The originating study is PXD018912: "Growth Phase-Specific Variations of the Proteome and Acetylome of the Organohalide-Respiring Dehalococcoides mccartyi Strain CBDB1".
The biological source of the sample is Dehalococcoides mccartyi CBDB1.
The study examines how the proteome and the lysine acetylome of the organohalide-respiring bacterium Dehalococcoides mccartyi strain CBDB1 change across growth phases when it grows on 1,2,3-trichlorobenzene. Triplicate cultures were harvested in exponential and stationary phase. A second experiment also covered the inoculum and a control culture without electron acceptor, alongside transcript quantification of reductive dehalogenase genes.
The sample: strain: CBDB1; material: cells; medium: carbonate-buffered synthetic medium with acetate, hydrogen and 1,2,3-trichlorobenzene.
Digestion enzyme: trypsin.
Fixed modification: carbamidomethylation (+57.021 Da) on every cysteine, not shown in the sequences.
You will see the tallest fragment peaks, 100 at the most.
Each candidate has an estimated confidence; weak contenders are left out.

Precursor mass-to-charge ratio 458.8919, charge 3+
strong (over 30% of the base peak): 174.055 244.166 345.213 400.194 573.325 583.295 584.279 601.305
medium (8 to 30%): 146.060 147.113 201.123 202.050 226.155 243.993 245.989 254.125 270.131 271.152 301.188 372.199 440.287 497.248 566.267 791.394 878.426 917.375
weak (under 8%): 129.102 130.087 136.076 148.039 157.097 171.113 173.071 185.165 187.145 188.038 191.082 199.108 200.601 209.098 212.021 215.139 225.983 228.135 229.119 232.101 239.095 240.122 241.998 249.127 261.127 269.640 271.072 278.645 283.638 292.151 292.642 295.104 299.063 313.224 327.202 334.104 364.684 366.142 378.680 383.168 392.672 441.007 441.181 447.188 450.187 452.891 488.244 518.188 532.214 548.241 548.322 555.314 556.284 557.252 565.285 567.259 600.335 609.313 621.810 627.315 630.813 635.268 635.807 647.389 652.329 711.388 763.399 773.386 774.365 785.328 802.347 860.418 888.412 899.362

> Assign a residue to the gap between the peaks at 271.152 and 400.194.
Taking the difference yields 129.042, in agreement with glutamate (E), residue mass 129.043.

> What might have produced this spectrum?
NREPSW[+31.9898]DITPK (confidence 90%)

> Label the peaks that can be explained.
- y2, 244.166
- b3, 400.194
- y5, 573.325
- y3, 345.213
- b5, 584.279
- y6, 791.394
- b7, 917.375
- b2, 271.152
- y2-H2O, 226.155
- a3, 372.199
- y7, 878.426
- b2-NH3, 254.125
- y1, 147.113
- internal DI-CO, 201.123
- b4, 497.248
- y4-H2O, 440.287
- y1-NH3, 130.087
- y6-NH3, 774.365
- b7-H2O, 899.362
- a5, 556.284
- y1-H2O, 129.102
- y8^2+, 488.244
- b6, 802.347
- y7-H2O, 860.418
- internal PSW[+31.9898]D, 518.188
- b4^2+, 249.127
- internal TP, 199.108
- internal W[+31.9898]D, 334.104
- y5-H2O, 555.314
- b3-NH3, 383.168
- internal DI, 229.119
- b7-H2O^2+, 450.187
- precursor-H2O^3+, 452.891
- y10^2+, 630.813
- b5^2+, 292.642
- b5-H2O^2+, 283.638
- internal IT-CO, 187.145
- b6-H2O^2+, 392.672
- y6-H2O, 773.386
- y3-H2O, 327.202
- internal TP-CO, 171.113
- b9-H2O^2+, 557.252
- internal W[+31.9898]DI, 447.188
- internal IT, 215.139
- b6-NH3, 785.328
- y10-H2O^2+, 621.810
- b3^2+, 200.601
- b4-H2O^2+, 240.122

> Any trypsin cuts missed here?
1 left uncut: after R2.

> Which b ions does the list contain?
b2, b3, b4, b5, b6 and b7.